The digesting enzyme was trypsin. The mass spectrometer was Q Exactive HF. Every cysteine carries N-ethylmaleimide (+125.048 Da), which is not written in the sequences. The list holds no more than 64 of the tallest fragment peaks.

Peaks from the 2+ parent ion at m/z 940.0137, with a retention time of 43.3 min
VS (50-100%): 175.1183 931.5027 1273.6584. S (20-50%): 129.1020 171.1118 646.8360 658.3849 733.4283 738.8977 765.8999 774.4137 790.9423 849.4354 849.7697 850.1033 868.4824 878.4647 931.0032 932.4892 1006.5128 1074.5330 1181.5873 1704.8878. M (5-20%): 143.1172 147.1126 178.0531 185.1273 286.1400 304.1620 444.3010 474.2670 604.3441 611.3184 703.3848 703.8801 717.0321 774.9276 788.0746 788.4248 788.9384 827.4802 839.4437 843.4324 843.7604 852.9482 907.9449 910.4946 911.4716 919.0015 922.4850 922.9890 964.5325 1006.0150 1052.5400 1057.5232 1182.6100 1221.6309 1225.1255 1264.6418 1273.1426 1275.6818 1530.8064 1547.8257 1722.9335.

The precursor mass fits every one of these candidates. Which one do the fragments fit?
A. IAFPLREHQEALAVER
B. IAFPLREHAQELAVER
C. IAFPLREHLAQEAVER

(A)
Matched b and y ions per candidate: 19 for A, 16 for B and 15 for C.

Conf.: 0.99
Interpreted peaks: [(143.1172, "internal AV-CO"), (171.1118, "internal AV"), (175.1183, "y1"), (185.1273, "b2"), (304.1620, "y2"), (474.2670, "y4"), (611.3184, "b10++"), (646.8360, "b11++"), (658.3849, "y6"), (703.3848, "b12++"), (703.8801, "b12++ isotope"), (738.8977, "b13++"), (765.8999, "y13-NH3++"), (774.4137, "y13++"), (788.4248, "b14++"), (827.4802, "b7"), (839.4437, "y14-NH3++"), (852.9482, "b15++"), (931.0032, "prec-H2O++"), (931.5027, "prec-NH3++"), (964.5325, "b8"), (1052.5400, "y9"), (1181.5873, "y10"), (1221.6309, "b10"), (1530.8064, "y13-NH3"), (1547.8257, "y13"), (1704.8878, "b15")]